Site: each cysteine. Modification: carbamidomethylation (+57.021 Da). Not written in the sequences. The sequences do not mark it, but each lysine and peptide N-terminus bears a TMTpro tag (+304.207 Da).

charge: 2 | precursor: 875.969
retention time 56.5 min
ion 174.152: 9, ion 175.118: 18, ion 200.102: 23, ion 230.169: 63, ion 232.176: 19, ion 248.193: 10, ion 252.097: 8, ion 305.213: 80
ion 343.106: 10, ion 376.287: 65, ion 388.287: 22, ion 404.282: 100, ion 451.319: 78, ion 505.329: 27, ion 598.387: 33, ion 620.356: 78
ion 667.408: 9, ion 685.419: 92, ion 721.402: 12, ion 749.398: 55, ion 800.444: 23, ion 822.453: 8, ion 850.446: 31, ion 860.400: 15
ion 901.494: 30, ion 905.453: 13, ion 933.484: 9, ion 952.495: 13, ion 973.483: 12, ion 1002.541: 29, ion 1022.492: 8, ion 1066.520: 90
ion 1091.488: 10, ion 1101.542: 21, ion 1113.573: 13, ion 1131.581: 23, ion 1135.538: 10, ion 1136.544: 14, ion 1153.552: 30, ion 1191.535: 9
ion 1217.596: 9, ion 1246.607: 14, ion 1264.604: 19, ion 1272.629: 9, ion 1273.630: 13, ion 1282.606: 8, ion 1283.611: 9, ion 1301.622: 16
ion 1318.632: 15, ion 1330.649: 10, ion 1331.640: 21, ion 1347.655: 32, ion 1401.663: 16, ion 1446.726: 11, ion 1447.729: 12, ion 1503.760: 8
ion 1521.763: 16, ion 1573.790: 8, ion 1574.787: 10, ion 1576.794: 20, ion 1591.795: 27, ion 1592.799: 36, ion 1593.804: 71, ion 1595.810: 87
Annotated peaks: 451.319 = y1 +K | 598.387 = y2 +F | 685.419 = y3 +S | 800.444 = y4 +D | 901.494 = y5 +T | 1002.541 = y6 +T | 1131.581 = y7 +E | 1246.607 = y8 +D | 1347.655 = y9 +T | 404.282 = b1 +V | 505.329 = b2 +T | 620.356 = b3 +D | 749.398 = b4 +E | 850.446 = b5 +T | 1066.520 = b7 +TD | 1153.552 = b8 +S | 667.408 = y3-H2O | 1113.573 = y7-H2O | 933.484 = b6-H2O | 1135.538 = b8-H2O | 1282.606 = b9-H2O | 376.287 = a1 | 721.402 = a4 | 822.453 = a5 | 305.213 = tag ion | 1136.544 = b8-H2O 13C | 1283.611 = b9-H2O 13C
Match: VTDETTDSFK
Certainty: very strong, 99%
Other contenders: none found
PTMs: only the fixed ones | Backbone bonds with an ion: 9 of 9 | Source protein: Collagen alpha-1(XII) chain (COL12A1, Q99715) | Protein positions: 731-740 | Taxon: Homo sapiens | Residues the ladder does not order: none

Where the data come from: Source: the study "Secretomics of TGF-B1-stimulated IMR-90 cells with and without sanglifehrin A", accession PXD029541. The sample is from Homo sapiens. Sample details: strain: IMR-90; material: lung fibroblast culture supernatant (secretome); method: TMT multiplexed, Orbitrap Fusion Lumos; extract: tryptic peptides. The digest was prepared with trypsin.